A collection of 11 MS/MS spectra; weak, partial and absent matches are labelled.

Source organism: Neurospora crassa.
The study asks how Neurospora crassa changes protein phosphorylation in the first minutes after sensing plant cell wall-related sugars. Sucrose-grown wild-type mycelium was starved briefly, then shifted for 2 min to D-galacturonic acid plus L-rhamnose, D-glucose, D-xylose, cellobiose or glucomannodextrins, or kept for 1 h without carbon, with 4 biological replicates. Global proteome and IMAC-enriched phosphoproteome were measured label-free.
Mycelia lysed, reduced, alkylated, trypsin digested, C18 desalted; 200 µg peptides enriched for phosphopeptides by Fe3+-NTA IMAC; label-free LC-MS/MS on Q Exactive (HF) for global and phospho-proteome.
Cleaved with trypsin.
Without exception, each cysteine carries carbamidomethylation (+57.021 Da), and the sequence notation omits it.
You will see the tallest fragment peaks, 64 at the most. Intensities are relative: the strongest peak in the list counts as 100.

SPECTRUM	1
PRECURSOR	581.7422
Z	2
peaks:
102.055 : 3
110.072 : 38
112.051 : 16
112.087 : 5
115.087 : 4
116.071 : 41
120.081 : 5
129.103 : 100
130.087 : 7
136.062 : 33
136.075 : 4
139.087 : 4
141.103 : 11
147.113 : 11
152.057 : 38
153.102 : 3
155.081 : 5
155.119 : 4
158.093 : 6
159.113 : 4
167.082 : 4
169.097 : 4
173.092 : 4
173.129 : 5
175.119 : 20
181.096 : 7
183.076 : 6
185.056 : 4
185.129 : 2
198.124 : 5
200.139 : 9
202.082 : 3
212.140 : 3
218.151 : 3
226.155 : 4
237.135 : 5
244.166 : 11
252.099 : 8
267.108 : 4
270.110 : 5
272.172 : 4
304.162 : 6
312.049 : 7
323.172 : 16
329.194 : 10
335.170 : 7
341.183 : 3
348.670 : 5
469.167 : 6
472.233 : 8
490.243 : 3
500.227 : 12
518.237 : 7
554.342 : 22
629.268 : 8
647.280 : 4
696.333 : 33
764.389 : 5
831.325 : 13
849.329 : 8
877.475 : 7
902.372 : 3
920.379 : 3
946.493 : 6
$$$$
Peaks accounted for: y1 (175.119), y6 (696.333), y6(2+) (348.670), y1-NH3 (158.093), b2-H2O (183.076), b3-H3PO4 (270.110), a1 (102.055), a2 (173.092), imm. R-NH3 (112.087), imm. Y (136.075)
Putative peptide: EAS(+79.97)VPSSYSR (high)
Modified residues: phosphorylation on S3
Calculated monoisotopic mass: 1161.4703 Da

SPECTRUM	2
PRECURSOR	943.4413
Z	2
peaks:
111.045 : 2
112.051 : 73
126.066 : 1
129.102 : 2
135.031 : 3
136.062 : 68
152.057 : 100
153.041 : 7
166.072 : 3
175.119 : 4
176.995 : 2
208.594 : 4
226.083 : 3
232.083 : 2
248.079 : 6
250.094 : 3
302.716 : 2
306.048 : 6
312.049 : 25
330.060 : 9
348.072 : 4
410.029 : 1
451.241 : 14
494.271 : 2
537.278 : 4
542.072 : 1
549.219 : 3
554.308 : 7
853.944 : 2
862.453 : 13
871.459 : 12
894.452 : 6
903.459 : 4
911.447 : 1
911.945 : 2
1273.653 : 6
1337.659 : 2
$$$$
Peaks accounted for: y1 (175.119), y5 (554.308), y12 (1337.659), b5 (549.219), y5-NH3 (537.278), b5-H3PO4 (451.241), precursor-H3PO4(2+) (894.452), precursor-CH4SO(2+) (911.447), precursor-CH4SO(2+)+i (911.945)
Putative peptide: AGPRS(+79.97)PPQM(+15.99)NSIPPGQR (low)

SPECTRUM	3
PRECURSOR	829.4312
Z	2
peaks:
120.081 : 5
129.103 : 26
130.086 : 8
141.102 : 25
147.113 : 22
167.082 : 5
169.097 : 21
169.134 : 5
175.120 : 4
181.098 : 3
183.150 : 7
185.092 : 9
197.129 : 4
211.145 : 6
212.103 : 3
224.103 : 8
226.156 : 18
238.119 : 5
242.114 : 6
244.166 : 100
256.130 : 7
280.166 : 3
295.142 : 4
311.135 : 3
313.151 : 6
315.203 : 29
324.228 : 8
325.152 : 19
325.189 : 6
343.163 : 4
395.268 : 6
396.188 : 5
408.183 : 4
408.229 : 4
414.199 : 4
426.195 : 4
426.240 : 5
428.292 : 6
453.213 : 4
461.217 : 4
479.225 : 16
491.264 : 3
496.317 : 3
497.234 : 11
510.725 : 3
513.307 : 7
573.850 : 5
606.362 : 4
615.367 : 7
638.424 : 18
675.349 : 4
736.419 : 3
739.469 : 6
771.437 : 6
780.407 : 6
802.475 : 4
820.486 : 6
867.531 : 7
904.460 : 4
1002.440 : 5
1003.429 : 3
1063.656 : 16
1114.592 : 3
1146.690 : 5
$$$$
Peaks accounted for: y1 (147.113), y2 (244.166), y3 (315.203), y4 (428.292), y6 (638.424), y7 (739.469), y8 (867.531), y10 (1063.656), b2 (169.097), b3 (256.130), b4 (313.151), b5 (414.199), y1-H2O (129.103), y1-NH3 (130.086), y2-H2O (226.156), y11-H3PO4 (1146.690), y11-H3PO4(2+) (573.850), b3-H2O (238.119), b4-H2O (295.142), b5-H2O (396.188), b6-H3PO4 (497.234), b10-H2O (1002.440), a2 (141.102), internal PS-H2O (167.082), internal PV-CO (169.134), internal PL-CO (183.150), internal PS (185.092), internal PV (197.129), internal PL (211.145), internal PSG-H2O (224.103), internal PSG (242.114), internal PLL (324.228), internal PVQ (325.189), internal PSGT (343.163), internal PLLA (395.268)
Putative peptide: APSGTT(+79.97)PVQTPLLAPK (very high)
Modified residues: phosphorylation on T6
Calculated monoisotopic mass: 1656.8488 Da

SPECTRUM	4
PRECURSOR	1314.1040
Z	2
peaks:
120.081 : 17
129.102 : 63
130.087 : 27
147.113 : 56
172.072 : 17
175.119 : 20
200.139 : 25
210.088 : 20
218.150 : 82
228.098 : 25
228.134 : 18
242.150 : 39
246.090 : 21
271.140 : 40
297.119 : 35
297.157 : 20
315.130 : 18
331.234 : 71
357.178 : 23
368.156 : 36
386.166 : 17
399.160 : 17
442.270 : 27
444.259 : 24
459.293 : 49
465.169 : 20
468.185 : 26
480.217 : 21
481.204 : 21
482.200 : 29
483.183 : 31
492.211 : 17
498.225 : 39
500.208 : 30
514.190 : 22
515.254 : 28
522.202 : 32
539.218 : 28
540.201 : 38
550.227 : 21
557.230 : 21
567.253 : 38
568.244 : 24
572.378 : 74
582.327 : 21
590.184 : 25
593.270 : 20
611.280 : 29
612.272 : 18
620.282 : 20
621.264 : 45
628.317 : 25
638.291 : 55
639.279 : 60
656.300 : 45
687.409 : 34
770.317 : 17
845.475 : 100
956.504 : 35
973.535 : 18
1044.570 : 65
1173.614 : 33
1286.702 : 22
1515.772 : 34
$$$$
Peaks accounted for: y1 (147.113), y2 (218.150), y3 (331.234), y4 (459.293), y5 (572.378), y6 (687.409), y8 (845.475), y9 (973.535), y10 (1044.570), y11 (1173.614), y12 (1286.702), y14 (1515.772), y1-H2O (129.102), y1-NH3 (130.087), y2-H2O (200.139), y4-NH3 (442.270), y9-NH3 (956.504), b3-H3PO4 (228.098), b4-H3PO4 (315.130), b5-H3PO4 (386.166), b6-H3PO4 (500.208), b7-H3PO4 (557.230), b8-H3PO4 (656.300), internal NG (172.072), internal NI (228.134), internal LQ (242.150), internal MN (246.090), internal NGV (271.140), internal DLQ (357.178)
Putative peptide: ASS(+79.97)SANGVMNINDLEAQGTDLQIAK (very low); alternatively ASSS(+79.97)ANGVMNINDLEAQGTDLQIAK (very low); alternatively AS(+79.97)SSANGVMNINDLEAQGTDLQIAK (very low)

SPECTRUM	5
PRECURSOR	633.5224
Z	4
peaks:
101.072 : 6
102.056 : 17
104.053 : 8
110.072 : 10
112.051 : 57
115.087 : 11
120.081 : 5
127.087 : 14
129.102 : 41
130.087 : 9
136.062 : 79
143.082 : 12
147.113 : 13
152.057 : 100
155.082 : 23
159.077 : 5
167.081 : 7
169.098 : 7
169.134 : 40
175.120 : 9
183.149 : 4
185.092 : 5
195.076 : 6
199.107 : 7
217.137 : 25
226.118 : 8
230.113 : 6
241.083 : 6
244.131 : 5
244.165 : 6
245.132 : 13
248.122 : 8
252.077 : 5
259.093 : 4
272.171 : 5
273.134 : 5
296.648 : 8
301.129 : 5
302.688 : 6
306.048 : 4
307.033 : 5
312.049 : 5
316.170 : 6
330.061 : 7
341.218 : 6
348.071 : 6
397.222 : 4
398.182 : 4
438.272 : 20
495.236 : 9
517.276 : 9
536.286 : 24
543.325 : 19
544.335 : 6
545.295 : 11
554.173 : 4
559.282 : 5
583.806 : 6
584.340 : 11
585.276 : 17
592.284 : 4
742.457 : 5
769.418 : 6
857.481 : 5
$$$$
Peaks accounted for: y1 (147.113), y5 (543.325), y7 (742.457), y8 (857.481), y10(2+) (559.282), b2 (245.132), b3 (316.170), y1-H2O (129.102), y1-NH3 (130.087), a2 (217.137), imm. Q (101.072), imm. E (102.056), imm. M (104.053)
Putative peptide: LMAATQEES(+79.97)DEEMEDAKPNGKK (low); alternatively LMAAT(+79.97)QEESDEEMEDAKPNGKK (very low)

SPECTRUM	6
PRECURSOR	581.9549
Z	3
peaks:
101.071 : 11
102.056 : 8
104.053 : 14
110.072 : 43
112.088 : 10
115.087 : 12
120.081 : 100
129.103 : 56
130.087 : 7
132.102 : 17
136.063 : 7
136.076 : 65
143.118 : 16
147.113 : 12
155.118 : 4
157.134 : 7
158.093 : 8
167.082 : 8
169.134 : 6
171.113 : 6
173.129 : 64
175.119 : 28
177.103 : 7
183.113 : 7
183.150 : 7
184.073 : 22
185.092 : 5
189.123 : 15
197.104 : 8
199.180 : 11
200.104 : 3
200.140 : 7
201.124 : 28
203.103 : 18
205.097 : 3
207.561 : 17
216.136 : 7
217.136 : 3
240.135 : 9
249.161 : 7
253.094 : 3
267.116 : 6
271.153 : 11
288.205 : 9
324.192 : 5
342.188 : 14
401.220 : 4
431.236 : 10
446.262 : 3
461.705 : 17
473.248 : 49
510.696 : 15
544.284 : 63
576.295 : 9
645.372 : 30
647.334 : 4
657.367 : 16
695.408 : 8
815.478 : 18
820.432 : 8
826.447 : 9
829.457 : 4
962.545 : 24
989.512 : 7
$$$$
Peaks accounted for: y2 (203.103), y5 (473.248), y6 (544.284), y7 (657.367), y8 (820.432), b2 (216.136), y2-H2O (185.092), y4-NH3(2+) (200.104), b7-H3PO4 (695.408), b8-H3PO4 (826.447), b9-H3PO4 (989.512), internal GGR (271.153), internal AGGR (342.188), imm. M (104.053), imm. R-NH3 (112.088), imm. Y (136.076)
Putative peptide: SKS(+79.97)PSLLMYLAGGRPS (low); alternatively SKSPS(+79.97)LLMYLAGGRPS (very low); alternatively S(+79.97)KSPSLLMYLAGGRPS (very low)

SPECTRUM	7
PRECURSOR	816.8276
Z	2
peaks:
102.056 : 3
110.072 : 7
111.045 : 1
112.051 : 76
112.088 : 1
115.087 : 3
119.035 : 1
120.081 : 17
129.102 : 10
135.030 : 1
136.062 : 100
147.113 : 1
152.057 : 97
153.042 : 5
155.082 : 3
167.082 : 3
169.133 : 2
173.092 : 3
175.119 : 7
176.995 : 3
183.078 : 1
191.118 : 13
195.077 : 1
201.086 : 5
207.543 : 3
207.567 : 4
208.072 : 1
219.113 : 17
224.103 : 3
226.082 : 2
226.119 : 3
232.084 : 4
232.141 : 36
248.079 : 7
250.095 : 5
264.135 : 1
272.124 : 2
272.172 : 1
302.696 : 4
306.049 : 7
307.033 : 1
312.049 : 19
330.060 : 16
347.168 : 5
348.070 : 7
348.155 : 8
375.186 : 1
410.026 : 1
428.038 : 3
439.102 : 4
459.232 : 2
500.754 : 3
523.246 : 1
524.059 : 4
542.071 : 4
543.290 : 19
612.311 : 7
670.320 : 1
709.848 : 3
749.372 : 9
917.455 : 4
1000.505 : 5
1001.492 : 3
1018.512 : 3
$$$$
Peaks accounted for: y1 (175.119), y2 (232.141), y3 (347.168), y5 (543.290), b2 (219.113), b3 (348.155), y6-H3PO4 (612.311), y7-H3PO4 (749.372), y7-H3PO4(2+) (375.186), a2 (191.118), internal AEA (272.124), imm. E (102.056), imm. H (110.072), imm. R-NH3 (112.088), imm. F (120.081)
Putative peptide: FAEATS(+79.97)VHS(+79.97)PVDGR (moderate); alternatively FAEAT(+79.97)SVHS(+79.97)PVDGR (very low)

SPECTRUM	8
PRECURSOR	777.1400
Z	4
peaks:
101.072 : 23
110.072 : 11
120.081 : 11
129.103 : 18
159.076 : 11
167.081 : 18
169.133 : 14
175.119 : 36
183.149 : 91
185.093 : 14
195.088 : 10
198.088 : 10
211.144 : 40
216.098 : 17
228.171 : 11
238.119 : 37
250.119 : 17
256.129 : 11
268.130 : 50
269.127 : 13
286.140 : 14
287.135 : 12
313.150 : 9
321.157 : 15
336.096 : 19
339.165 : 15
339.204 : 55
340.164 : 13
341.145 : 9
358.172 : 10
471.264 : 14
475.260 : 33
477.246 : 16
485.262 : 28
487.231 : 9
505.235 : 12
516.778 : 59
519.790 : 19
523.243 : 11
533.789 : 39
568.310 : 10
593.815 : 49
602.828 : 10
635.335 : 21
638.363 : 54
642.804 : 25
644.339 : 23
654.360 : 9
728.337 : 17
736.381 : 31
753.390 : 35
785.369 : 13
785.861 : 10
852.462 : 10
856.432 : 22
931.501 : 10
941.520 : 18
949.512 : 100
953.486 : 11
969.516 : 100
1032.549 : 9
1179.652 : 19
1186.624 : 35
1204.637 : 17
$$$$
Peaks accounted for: y1 (175.119), y5 (638.363), y6 (753.390), y7 (852.462), y8 (949.512), y8(2+) (475.260), y11(2+) (642.804), y14(2+) (785.369), b8 (856.432), b9 (969.516), b9(2+) (485.262), b10(2+) (533.789), b11 (1179.652), b12(2+) (654.360), y8-H2O (931.501), y9-H3PO4 (1032.549), y9-H3PO4(2+) (516.778), y11-H3PO4 (1186.624), y11-H3PO4(2+) (593.815), y12-H3PO4(2+) (644.339), y13-NH3(2+) (728.337), y14-H3PO4(2+) (736.381), a9 (941.520), internal SA (159.076), internal PS-H2O (167.081), internal LP-CO (183.149), internal PS (185.093), internal GH (195.088), internal QS-H2O (198.088), internal LP (211.144), internal QS (216.098), internal APS-H2O (238.119), internal APS (256.129), internal PST-H2O (268.130), internal QSA-H2O (269.127), internal PST (286.140), internal QSA (287.135), internal PGT(+79.97) (336.096), internal PIQ (339.204), internal QSAA (358.172), internal PIQSAA (568.310), imm. Q (101.072), imm. H (110.072), imm. F (120.081)
Putative peptide: KLGHSEFGLPIQSAAPSTPGT(+79.97)PVDSTFKR (very high)
Modified residues: phosphorylation on T21
Calculated monoisotopic mass: 3104.5332 Da

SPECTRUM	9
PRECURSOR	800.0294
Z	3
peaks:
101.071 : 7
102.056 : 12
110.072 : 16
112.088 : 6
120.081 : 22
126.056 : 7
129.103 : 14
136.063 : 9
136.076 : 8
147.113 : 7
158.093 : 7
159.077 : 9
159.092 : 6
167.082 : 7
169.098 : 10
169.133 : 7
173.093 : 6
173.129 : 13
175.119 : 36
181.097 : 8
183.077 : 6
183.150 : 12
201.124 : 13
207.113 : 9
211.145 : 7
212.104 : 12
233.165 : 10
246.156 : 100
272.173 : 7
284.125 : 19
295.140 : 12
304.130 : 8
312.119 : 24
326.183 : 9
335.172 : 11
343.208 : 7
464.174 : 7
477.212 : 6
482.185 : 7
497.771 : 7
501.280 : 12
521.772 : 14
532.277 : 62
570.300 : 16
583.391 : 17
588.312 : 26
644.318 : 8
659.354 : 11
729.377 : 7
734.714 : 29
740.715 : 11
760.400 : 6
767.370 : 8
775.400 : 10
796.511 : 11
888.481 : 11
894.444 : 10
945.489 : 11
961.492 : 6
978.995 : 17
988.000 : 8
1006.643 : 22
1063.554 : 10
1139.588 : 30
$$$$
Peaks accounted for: y1 (175.119), y2 (246.156), y3(2+) (181.097), y8 (945.489), y9(2+) (521.772), y10 (1139.588), y10(2+) (570.300), y1-NH3 (158.093), y6-H2O (729.377), b3-H3PO4 (304.130), b6-H3PO4 (644.318), b9-H3PO4(2+) (497.771), precursor-H3PO4(3+) (767.370), imm. R-NH3 (112.088), imm. F (120.081), imm. W (159.092)
Putative peptide: S(+79.97)FSSPRPPRS(+79.97)PPPTVTWDAR (low); alternatively SFSS(+79.97)PRPPRS(+79.97)PPPTVTWDAR (very low); alternatively SFS(+79.97)SPRPPRS(+79.97)PPPTVTWDAR (very low)

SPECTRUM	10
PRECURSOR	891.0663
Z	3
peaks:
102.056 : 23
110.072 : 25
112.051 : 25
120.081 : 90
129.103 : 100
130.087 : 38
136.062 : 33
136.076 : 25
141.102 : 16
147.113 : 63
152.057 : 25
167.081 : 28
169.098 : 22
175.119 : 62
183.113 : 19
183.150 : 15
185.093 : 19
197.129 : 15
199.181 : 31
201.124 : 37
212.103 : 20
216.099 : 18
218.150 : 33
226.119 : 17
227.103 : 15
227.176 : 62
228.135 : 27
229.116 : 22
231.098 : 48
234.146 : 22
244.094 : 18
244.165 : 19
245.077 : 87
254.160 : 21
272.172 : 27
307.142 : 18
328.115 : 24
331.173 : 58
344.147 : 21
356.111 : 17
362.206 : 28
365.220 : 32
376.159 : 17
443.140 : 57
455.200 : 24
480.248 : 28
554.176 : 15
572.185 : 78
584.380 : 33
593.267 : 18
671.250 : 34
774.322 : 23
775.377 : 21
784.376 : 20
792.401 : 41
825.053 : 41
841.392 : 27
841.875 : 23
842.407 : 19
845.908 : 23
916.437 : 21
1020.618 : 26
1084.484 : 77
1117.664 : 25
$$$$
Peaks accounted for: y1 (147.113), y2 (234.146), y4 (362.206), y9 (916.437), b3 (328.115), b4 (443.140), b5 (572.185), b6 (671.250), y1-H2O (129.103), y1-NH3 (130.087), y16-H3PO4(2+) (845.908), b5-H2O (554.176), internal GAS (216.099), internal DGA (244.094), internal DEV (344.147), internal PETQH (593.267), imm. E (102.056), imm. H (110.072)
Putative peptide: (-17.03)-QSEDEVLVPETQHIS(+79.97)PVNEDGASK (high)
Modified residues: cyclisation to pyroglutamate on the N-terminus and phosphorylation on S15
Calculated monoisotopic mass: 2670.1698 Da

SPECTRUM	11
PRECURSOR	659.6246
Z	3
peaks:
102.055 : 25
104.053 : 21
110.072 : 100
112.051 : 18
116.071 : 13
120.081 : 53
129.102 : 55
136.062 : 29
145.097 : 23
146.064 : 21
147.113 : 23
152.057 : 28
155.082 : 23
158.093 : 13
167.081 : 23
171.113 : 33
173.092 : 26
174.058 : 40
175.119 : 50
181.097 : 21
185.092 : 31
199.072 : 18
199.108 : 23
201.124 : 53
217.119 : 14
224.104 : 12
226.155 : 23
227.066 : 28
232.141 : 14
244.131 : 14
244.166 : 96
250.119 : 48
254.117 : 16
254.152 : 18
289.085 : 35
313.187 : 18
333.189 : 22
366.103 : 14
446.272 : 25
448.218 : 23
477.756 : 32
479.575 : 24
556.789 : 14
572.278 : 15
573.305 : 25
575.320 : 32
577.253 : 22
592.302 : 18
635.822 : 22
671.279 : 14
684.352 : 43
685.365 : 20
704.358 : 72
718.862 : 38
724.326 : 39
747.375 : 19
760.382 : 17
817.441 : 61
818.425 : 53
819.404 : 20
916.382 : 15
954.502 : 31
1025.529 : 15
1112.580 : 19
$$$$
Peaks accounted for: y1 (175.119), y2 (232.141), y4 (446.272), y5 (575.320), y6 (704.358), y7 (817.441), y8 (954.502), y8(2+) (477.756), y9 (1025.529), y10 (1112.580), y10(2+) (556.789), y11(2+) (592.302), y12(2+) (635.822), y13(2+) (684.352), y1-NH3 (158.093), y14-H3PO4(2+) (718.862), b2-H2O (227.066), a1 (102.055), imm. H (110.072)
Putative peptide: (+42.01)-SDPTS(+79.97)PSASAHLEETLGR (high)
Modified residues: acetylation on the N-terminus and phosphorylation on S5
Calculated monoisotopic mass: 1975.8524 Da